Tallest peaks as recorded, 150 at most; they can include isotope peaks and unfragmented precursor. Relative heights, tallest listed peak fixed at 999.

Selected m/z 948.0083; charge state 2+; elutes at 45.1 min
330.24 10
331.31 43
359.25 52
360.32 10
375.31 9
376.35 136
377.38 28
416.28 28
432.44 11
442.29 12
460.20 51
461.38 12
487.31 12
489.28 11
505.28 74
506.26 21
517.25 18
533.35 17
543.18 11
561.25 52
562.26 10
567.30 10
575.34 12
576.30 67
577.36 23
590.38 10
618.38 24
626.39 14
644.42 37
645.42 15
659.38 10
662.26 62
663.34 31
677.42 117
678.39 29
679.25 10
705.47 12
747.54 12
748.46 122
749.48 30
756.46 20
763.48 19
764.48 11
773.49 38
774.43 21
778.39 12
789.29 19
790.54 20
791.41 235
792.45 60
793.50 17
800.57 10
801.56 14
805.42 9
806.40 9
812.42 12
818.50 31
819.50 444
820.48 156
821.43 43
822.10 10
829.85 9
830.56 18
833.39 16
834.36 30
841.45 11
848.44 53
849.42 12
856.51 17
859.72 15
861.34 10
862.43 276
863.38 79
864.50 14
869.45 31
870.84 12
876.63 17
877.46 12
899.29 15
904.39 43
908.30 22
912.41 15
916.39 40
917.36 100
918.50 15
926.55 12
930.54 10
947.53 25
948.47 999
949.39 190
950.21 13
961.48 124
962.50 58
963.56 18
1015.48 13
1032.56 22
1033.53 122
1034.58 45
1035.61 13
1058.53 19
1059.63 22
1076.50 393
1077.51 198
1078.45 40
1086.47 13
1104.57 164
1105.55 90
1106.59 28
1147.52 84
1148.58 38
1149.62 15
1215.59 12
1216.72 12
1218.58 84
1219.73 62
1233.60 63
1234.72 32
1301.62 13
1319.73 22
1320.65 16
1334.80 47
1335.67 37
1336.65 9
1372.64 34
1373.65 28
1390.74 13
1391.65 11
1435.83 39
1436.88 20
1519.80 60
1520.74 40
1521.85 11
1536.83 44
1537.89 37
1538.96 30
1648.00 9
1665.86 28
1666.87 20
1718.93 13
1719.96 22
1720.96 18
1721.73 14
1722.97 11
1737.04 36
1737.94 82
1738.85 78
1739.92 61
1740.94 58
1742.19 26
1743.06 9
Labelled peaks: y(1) at 376.35; y(2) at 505.28; y(3) at 576.30; y(4) at 677.42; y(5) at 748.46; y(6) at 819.50; y(8) at 1033.53; y(9) at 1104.57; y(10) at 1233.60; y(11) at 1334.80; y(12) at 1435.83; y(13) at 1536.83; b(2) at 460.20; b(3) at 561.25; b(4) at 662.26; b(5) at 791.41; b(6) at 862.43; b(7) at 961.48; b(8) at 1076.50; b(9) at 1147.52; b(10) at 1218.58; b(11) at 1319.73; b(12) at 1390.74; b(13) at 1519.80; y(2)-H2O at 487.31; y(4)-H2O at 659.38; y(7)-H2O at 916.39; y(7)-NH3 at 917.36; y(8)-H2O at 1015.48; y(10)-H2O at 1215.59; b(2)-H2O at 442.29; b(3)-H2O at 543.18; b(4)-H2O at 644.42; b(5)-H2O at 773.49; b(8)-H2O at 1058.53; b(11)-H2O at 1301.62; b(12)-H2O at 1372.64; a(1) at 331.31; a(3) at 533.35; a(6) at 834.36; y(1) 13C at 377.38; b(2) 13C at 461.38; y(2) 13C at 506.26; b(3) 13C at 562.26; y(3) 13C at 577.36; b(4)-H2O 13C at 645.42; b(4) 13C at 663.34; y(4) 13C at 678.39; y(5) 13C at 749.48; b(5)-H2O 13C at 774.43; b(5) 13C at 792.45; y(6) 13C at 820.48; b(6) 13C at 863.38; y(7)-NH3 13C at 918.50; b(7) 13C at 962.50; y(8) 13C at 1034.58; b(8) 13C at 1077.51; y(9) 13C at 1105.55; b(9) 13C at 1148.58; b(10) 13C at 1219.73; y(10) 13C at 1234.72; b(11) 13C at 1320.65; y(11) 13C at 1335.67; b(12)-H2O 13C at 1373.65; b(12) 13C at 1391.65; y(12) 13C at 1436.88; b(13) 13C at 1520.74; y(13) 13C at 1537.89
Putative peptide: [TMT6plex]-ETTTEAVDAATAEK[TMT6plex]
Estimated probability: 0.99
Molecular formula: C74[13C]8H137N17[15N]2O31 | Precursor error: +4.4 ppm | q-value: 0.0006 | From protein: Immunoglobulin G-binding protein G (spg, P06654) | Termini: one end was not made by the enzyme | Order not shown by the fragments: none

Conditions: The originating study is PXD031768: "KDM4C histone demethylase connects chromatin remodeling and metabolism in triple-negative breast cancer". Species of origin: Homo sapiens. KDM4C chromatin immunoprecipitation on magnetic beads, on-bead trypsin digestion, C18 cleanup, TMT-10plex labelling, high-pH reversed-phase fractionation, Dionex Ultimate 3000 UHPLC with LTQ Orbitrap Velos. Experimental condition: extract: KDM4C chromatin immunoprecipitation (RIME). Protease used: trypsin. MS instrument: LTQ Orbitrap Velos | fragmentation: CID. Fragment masses are of low resolution, good to about 0.5 m/z.